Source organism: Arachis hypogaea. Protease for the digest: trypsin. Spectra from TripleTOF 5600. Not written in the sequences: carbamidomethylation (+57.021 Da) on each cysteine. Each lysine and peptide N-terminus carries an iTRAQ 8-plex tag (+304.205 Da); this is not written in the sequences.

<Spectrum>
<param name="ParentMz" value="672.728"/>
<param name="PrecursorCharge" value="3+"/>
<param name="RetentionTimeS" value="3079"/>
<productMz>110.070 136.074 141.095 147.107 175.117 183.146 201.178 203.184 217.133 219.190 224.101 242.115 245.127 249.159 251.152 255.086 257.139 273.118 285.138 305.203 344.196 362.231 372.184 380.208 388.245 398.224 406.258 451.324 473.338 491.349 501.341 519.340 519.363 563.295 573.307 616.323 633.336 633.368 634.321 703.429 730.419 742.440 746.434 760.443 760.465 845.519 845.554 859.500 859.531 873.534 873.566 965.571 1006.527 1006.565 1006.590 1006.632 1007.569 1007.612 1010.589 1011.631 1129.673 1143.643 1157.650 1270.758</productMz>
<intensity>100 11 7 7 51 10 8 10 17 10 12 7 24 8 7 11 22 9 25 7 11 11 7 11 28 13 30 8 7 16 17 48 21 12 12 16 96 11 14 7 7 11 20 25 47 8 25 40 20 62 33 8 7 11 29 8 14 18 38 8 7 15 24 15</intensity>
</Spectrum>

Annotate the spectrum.
175.117 = y1 | 633.336 = y5 | 746.434 = y6 | 859.500 = y7 | 1006.565 = y8 | 1143.643 = y9 | 406.258 = b1 | 519.340 = b2 | 703.429 = b4 | 760.443 = b5 | 873.534 = b6 | 1010.589 = b7 | 1157.650 = b8 | 1270.758 = b9 | 273.118 = y2-NH3 | 372.184 = y3-NH3 | 501.341 = b2-H2O | 742.440 = b5-H2O | 491.349 = a2 | 217.133 = PF-CO internal | 245.127 = PF internal | 251.152 = IH internal | 344.196 = PFV internal | 110.070 = imm. H | 1007.569 = y8 isotope

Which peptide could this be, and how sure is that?
* TLPSGIHFLIPFVDR [confident, 99%]

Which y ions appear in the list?
y1, y5, y6, y7, y8 and y9.